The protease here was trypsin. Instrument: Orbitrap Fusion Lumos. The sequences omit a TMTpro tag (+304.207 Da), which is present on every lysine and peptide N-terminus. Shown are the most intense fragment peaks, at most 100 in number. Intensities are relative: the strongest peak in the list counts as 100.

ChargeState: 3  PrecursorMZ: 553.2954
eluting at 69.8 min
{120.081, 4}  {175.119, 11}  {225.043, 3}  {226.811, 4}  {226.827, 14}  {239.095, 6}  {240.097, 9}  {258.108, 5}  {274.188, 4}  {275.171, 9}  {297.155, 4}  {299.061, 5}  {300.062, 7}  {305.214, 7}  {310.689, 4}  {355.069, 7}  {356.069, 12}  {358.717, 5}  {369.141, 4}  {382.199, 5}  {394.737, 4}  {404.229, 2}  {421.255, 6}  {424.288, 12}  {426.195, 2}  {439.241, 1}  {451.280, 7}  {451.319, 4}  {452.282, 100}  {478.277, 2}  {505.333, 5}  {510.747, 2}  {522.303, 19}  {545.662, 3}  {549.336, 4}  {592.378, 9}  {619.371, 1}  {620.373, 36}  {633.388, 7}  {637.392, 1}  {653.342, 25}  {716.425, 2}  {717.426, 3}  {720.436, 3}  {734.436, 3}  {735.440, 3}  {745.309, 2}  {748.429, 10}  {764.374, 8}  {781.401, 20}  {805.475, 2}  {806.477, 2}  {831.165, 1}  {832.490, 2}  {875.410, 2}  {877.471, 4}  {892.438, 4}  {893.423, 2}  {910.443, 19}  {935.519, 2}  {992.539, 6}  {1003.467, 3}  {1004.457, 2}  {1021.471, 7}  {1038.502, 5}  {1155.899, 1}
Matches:
1. FPAQEQMTFVR, very strong
PTMs: only the fixed ones | Formula: C69[13C]7H117N17[15N]2O20S | Theoretical neutral mass: 1656.8619 Da | Error: +1.5 ppm | Explained intensity: 70% | Precursor neutral mass: 1656.864 Da | Order not fixed by the main ion series: none
Annotated peaks: b1 = 452.282, b3 = 620.373, y5 = 653.342, y6 = 781.401, y4 = 522.303, y7 = 910.443, a1 = 424.288, y1 = 175.119, b4 = 748.429, a3 = 592.378, int QE-H2O = 240.097, y6-NH3 = 764.374, y8-NH3 = 1021.471, tag ion = 305.214, y3 = 421.255, y8 = 1038.502, int QE = 258.108, y6-H2O++ = 382.199, b2 = 549.336, int PAQ = 297.155, y7-H2O = 892.438, Imm-F = 120.081, y2 = 274.188, b5 = 877.471, a4 = 720.436, y8-H2O++ = 510.747, y7-NH3 = 893.423, y3-NH3 = 404.229, int PAQE = 426.195